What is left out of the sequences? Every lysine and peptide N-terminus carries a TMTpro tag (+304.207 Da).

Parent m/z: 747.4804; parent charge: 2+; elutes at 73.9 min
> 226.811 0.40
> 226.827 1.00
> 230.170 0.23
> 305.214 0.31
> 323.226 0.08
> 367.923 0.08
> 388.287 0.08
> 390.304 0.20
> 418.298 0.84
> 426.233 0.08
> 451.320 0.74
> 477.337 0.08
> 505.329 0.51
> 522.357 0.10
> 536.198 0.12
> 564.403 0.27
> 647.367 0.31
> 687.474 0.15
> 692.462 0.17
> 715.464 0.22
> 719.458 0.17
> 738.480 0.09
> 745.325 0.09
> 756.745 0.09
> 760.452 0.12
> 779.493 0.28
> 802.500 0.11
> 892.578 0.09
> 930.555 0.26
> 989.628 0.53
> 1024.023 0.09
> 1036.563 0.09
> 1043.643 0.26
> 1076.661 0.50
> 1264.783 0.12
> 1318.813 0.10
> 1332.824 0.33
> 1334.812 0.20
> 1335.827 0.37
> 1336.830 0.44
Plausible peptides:
* LSPLSQLK	0.99
Mods: only the fixed ones; Elemental formula: C56[13C]14H122N12[15N]4O18; Explained intensity: 55%; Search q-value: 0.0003; Source protein: Putative soluble lytic transglycosylase (mltE, Q6MNV6); Organism: Bdellovibrio bacteriovorus; Measured neutral mass: 1492.946 Da; Order not shown by the fragments: none
Annotated peaks:
ion	m/z
y1	451.320
y2	564.403
y3	692.462
y4	779.493
y5	892.578
y6	989.628
y7	1076.661
b1	418.298
b2	505.329
b4	715.464
b5	802.500
b6	930.555
b7	1043.643
a1	390.304
a2	477.337
a4	687.474
parent-H2O++	738.480
int. PLSQ	426.233
intact tag	305.214

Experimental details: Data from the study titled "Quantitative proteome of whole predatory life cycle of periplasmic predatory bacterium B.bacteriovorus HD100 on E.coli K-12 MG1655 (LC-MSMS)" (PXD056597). The sample originates from Bdellovibrio bacteriovorus HD100. Sample details: strain: HD100 and K-12 MG1655; material: cell pellet; genotype: wild type; medium: Ca/HEPES buffer. Protein digestion was performed with trypsin. What were the spectra measured on? Orbitrap Fusion Lumos.